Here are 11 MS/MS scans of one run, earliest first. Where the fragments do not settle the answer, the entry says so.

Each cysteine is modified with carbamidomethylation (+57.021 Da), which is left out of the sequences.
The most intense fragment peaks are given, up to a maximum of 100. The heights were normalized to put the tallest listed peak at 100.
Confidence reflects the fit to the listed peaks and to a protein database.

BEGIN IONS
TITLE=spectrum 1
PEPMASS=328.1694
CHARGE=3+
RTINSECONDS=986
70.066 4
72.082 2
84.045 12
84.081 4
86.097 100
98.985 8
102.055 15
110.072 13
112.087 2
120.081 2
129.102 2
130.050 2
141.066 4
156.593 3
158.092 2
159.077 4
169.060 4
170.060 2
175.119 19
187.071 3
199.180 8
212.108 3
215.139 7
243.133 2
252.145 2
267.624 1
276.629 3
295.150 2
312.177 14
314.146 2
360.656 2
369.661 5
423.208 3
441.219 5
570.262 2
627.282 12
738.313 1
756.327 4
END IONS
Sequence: LLEGEEHR, near certain, 99%
Formula: C41H67N13O15
Calculated monoisotopic mass: 981.4880 Da
Intensity explained: 88%
Neutral mass: 981.486 Da
Interpreted peaks: L/I immonium 86.097 | y1 175.119 | E immonium 102.055 | y2 312.177 | H immonium 110.072 | E-H2O immonium 84.045 | y5 627.282 | a2 199.180 | int(LE-CO) 215.139 | y6-H2O²⁺ 369.661 | y3 441.219 | int(EG-H2O) 169.060 | y6 756.327 | int(EG-CO) 159.077 | y3-H2O²⁺ 212.108 | y3-H2O 423.208 | y2²⁺ 156.593 | y4-H2O²⁺ 276.629 | int(EG) 187.071 | y1-NH3 158.092 | R-NH3 immonium 112.087 | y5²⁺ 314.146 | int(LE) 243.133 | y4 570.262 | y2-NH3 295.150 | y6-H2O 738.313

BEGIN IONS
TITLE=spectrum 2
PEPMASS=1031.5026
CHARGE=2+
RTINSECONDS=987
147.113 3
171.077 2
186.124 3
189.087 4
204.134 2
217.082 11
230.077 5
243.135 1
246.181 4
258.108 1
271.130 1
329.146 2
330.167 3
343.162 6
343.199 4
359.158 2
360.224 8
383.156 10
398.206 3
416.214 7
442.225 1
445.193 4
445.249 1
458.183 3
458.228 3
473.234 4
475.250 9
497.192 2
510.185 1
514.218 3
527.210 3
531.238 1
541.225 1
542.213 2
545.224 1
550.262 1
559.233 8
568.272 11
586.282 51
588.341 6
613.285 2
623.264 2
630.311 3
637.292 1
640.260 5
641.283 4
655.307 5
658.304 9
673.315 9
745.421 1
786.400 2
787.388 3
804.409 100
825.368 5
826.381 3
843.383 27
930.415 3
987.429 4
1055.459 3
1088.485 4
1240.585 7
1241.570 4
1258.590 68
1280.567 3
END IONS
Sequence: not identified
Neutral mass: 2060.991 Da

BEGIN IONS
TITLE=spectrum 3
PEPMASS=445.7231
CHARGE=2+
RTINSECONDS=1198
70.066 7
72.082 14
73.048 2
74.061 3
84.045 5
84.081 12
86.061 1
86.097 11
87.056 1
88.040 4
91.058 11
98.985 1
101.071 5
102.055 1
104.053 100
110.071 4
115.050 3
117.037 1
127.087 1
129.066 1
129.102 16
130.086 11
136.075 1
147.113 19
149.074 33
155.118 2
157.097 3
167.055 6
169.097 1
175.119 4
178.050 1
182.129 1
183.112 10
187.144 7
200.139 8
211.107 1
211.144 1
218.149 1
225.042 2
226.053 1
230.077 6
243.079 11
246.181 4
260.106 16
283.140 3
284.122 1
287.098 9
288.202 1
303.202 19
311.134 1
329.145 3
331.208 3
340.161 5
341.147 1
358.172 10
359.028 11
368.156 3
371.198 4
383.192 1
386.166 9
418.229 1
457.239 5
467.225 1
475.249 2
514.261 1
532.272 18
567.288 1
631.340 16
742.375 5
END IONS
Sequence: MQVGGDGVK, near certain, 99%
Formula: C36H63N11O13S
Calculated monoisotopic mass: 889.4328 Da
Intensity explained: 64%
Protein's organism: Homo sapiens
Neutral mass: 889.432 Da
Interpreted peaks: M immonium 104.053 | y1 147.113 | y3 303.202 | y6 532.272 | b2 260.106 | y1-H2O 129.102 | y7 631.340 | V immonium 72.082 | K-NH3 immonium 84.081 | y1-NH3 130.086 | b2-NH3 243.079 | int(GGDG) 287.098 | int(GGD) 230.077 | Q-NH3 immonium 84.045 | Q immonium 101.071 | y8-NH3 742.375 | y5-H2O 457.239 | y8-H2O²⁺ 371.198 | y2 246.181 | D immonium 88.040 | int(VGGD) 329.145 | int(VG) 157.097 | int(GG) 115.050 | y5 475.249 | int(GG-CO) 87.056 | y6-H2O 514.261 | y4 418.229

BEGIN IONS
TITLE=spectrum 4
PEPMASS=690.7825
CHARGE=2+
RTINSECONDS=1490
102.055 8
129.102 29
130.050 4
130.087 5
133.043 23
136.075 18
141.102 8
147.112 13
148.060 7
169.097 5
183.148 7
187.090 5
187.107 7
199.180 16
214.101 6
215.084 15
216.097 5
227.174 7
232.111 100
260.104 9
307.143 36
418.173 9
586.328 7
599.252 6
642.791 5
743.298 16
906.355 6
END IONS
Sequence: CVNTYGSYECK, very likely, 90%
Formula: C57H85N15O21S2
Calculated monoisotopic mass: 1379.5486 Da
Intensity explained: 74%
Protein's organism: Homo sapiens
Neutral mass: 1379.550 Da
Interpreted peaks: a2 232.111 | y2 307.143 | y1-H2O 129.102 | a1 133.043 | Y immonium 136.075 | y6 743.298 | y1 147.112 | y3-H2O 418.173 | b2 260.104 | E immonium 102.055 | y4 599.252 | y7 906.355 | y1-NH3 130.087 | int(NT) 216.097

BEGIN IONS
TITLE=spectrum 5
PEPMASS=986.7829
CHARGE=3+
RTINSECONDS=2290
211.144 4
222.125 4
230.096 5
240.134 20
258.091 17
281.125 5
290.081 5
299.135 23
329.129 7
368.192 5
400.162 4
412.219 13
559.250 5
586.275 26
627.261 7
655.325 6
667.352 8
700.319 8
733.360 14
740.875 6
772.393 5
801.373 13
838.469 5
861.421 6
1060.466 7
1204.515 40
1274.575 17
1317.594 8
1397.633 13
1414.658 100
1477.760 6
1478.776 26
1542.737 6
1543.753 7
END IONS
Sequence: LPSNPCATTNACEKPIGSCVTNPCGPR, very likely, 90%
Formula: C119H196N38O42S4
Calculated monoisotopic mass: 2957.3252 Da
Intensity explained: 68%
Protein's organism: Homo sapiens
Neutral mass: 2957.327 Da
Interpreted peaks: y13 1414.658 | y11 1204.515 | y5 586.275 | int(PSN) 299.135 | int(PC) 258.091 | b4 412.219 | y7 801.373 | y13-NH3 1397.633 | y12 1317.594 | y6 700.319 | int(PCA) 329.129 | y9 1060.466 | y14 M+1 1543.753 | y14 1542.737 | int(PSN-H2O) 281.125 | int(PC-CO) 230.096 | int(CE) 290.081 | b2 211.144

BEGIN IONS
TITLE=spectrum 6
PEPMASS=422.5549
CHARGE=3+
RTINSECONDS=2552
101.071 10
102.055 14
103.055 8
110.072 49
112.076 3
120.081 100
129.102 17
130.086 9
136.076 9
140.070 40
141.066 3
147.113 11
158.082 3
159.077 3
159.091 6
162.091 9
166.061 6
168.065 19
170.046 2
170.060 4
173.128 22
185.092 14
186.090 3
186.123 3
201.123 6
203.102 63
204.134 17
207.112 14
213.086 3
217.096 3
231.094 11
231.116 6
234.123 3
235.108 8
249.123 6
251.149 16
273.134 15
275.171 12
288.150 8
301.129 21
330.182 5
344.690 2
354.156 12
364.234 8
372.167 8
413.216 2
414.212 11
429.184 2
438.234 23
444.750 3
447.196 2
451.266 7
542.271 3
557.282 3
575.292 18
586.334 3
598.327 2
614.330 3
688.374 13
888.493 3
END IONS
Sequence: TEFSIIHYAGK, near certain, 99%
Formula: C59H88N14O17
Calculated monoisotopic mass: 1264.6452 Da
Intensity explained: 73%
Protein's organism: Homo sapiens
Neutral mass: 1264.643 Da
Interpreted peaks: F immonium 120.081 | a2 203.102 | H immonium 110.072 | y4 438.234 | int(SI-CO) 173.128 | int(HY) 301.129 | y5 575.292 | y1-H2O 129.102 | y2 204.134 | int(IH) 251.149 | int(HY-CO) 273.134 | int(FS-CO) 207.112 | E immonium 102.055 | y6 688.374 | y3 275.171 | y1 147.113 | int(IHY) 414.212 | Y immonium 136.076 | y1-NH3 130.086 | int(FS) 235.108 | y5²⁺ 288.150 | int(HYA) 372.167 | int(IIH) 364.234 | int(SIIH) 451.266 | int(SI) 201.123 | y2-H2O 186.123 | y8 888.493 | int(FS-H2O) 217.096 | b2-H2O 213.086 | y8²⁺ 444.750 | int(HYAG) 429.184 | y6²⁺ 344.690

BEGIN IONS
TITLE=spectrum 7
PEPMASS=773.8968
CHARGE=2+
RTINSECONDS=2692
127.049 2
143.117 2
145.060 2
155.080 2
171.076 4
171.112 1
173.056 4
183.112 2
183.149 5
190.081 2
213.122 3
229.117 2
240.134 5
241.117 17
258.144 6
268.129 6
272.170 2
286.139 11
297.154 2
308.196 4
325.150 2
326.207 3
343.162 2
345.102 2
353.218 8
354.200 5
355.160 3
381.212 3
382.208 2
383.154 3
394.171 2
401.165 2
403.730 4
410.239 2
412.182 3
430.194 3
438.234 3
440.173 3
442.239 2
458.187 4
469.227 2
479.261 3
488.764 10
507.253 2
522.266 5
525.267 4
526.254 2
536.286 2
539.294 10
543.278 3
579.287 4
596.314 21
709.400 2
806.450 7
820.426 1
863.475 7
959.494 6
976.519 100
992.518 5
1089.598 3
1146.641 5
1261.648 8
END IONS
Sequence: no confident match
Neutral mass: 1545.779 Da

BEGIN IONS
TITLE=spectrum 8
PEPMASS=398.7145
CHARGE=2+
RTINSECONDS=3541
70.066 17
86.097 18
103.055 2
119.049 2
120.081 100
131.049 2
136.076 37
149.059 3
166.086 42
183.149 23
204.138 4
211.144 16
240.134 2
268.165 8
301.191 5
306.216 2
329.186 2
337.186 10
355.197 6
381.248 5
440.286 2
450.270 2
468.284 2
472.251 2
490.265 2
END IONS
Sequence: LPIGSYF, very likely, 95%
Formula: C40H57N7O10
Calculated monoisotopic mass: 795.4167 Da
Intensity explained: 89%
Protein's organism: Homo sapiens
Neutral mass: 795.414 Da
Interpreted peaks: F immonium 120.081 | y1 166.086 | Y immonium 136.076 | a2 183.149 | L/I immonium 86.097 | P immonium 70.066 | b2 211.144 | int(PIG) 268.165 | int(PIGS) 355.197 | b4 381.248 | b5-H2O 450.270 | b3-H2O 306.216 | a5 440.286 | b5 468.284

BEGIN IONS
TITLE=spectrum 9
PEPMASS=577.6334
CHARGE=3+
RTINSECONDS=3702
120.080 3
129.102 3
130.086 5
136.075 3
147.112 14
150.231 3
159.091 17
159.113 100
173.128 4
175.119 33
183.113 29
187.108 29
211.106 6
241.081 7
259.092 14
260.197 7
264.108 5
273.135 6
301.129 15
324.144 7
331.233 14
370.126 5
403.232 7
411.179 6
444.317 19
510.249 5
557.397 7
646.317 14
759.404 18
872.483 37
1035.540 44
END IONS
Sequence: SVVSWHYLINEIDR, near certain, 99%
Formula: C79H119N21O23
Calculated monoisotopic mass: 1729.8788 Da
Intensity explained: 70%
Protein's organism: Homo sapiens
Neutral mass: 1729.878 Da
Interpreted peaks: a2 159.113 | y8 1035.540 | y7 872.483 | y1 175.119 | b2 187.108 | y6 759.404 | W immonium 159.091 | int(HY) 301.129 | y5 646.317 | y3 403.232 | int(WH) 324.144 | int(HY-CO) 273.135 | int(SWH) 411.179 | int(VSWH) 510.249 | Y immonium 136.075

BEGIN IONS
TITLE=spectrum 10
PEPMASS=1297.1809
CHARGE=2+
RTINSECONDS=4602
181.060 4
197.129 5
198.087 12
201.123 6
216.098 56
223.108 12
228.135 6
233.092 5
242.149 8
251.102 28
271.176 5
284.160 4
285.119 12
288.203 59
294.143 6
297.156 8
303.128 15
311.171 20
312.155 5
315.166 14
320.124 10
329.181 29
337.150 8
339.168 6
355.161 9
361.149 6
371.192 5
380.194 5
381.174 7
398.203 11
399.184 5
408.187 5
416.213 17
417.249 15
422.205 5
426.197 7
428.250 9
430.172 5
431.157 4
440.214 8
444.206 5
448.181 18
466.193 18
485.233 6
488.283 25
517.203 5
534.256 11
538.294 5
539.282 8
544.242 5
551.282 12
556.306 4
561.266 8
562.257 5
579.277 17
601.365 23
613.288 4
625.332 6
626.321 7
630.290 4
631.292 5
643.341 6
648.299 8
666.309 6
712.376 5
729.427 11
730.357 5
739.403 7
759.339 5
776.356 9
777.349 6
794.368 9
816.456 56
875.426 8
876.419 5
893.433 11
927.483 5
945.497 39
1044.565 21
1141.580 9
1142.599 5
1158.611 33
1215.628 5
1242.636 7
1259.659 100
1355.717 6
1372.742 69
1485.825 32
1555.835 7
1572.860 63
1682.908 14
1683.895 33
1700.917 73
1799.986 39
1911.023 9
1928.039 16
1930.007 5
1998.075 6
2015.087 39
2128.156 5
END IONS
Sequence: YSSQLSQVQSLITNVESQLAEIR, near certain, 99%
Formula: C111H185N31O40
Calculated monoisotopic mass: 2592.3395 Da
Intensity explained: 82%
Neutral mass: 2592.347 Da
Interpreted peaks: y11 1259.659 | y15 1700.917 | y12 1372.742 | y14 1572.860 | y2 288.203 | y7 816.456 | int(SQ) 216.098 | y18 2015.087 | y16 1799.986 | y8 945.497 | y15-NH3 1683.895 | y10 1158.611 | y13 1485.825 | int(SQL) 329.181 | b2 251.102 | y4 488.283 | y5 601.365 | y9 1044.565 | int(SQL-H2O) 311.171 | b4 466.193 | b4-H2O 448.181 | int(SSQL) 416.213 | b5 579.277 | y17 1928.039 | y3 417.249 | int(SSQ) 303.128 | y15-H2O 1682.908 | int(SQV) 315.166 | a2 223.108 | int(SQ-H2O) 198.087 | int(SSQ-H2O) 285.119 | a5 551.282 | y6 729.427 | b8 893.433 | b3-H2O 320.124 | b7-H2O 776.356 | y17-NH3 1911.023 | int(LSQV) 428.250 | y10-NH3 1141.580 | b7 794.368 | int(SQV-H2O) 297.156 | int(QL) 242.149 | b8-H2O 875.426 | b5-H2O 561.266 | b6-H2O 648.299 | y14-NH3 1555.835 | y11-NH3 1242.636 | int(LS) 201.123 | int(QV) 228.135 | b6 666.309 | y12-NH3 1355.717 | b2-H2O 233.092 | y19 2128.156 | int(TNVE) 444.206 | y2-NH3 271.176 | y8-H2O 927.483

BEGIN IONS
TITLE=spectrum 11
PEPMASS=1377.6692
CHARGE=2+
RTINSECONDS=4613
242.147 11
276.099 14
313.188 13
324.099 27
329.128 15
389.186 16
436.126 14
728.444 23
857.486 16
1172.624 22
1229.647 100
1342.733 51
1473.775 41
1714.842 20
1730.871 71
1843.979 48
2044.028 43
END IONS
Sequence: YCM[Oxidation]QLAQIQEMIGSVEEQLAQLR, very likely, 90%
Formula: C116H192N32O39S3
Calculated monoisotopic mass: 2753.3187 Da
Intensity explained: 81%
Protein's organism: Homo sapiens
Neutral mass: 2753.324 Da
Interpreted peaks: y11 1229.647 | y15 1730.871 | y12 1342.733 | y16 1843.979 | y13 1473.775 | b2 324.099 | y6 728.444 | y10 1172.624 | y7 857.486 | int(M[Oxidation]QL) 389.186 | int(M[Oxidation]Q) 276.099 | int(QLA) 313.188

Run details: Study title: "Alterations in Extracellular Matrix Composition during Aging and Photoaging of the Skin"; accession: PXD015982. This one is from Homo sapiens. Sample conditions: material: skin, hip. Peptides were generated by digestion with trypsin. Acquired on LTQ Orbitrap Velos.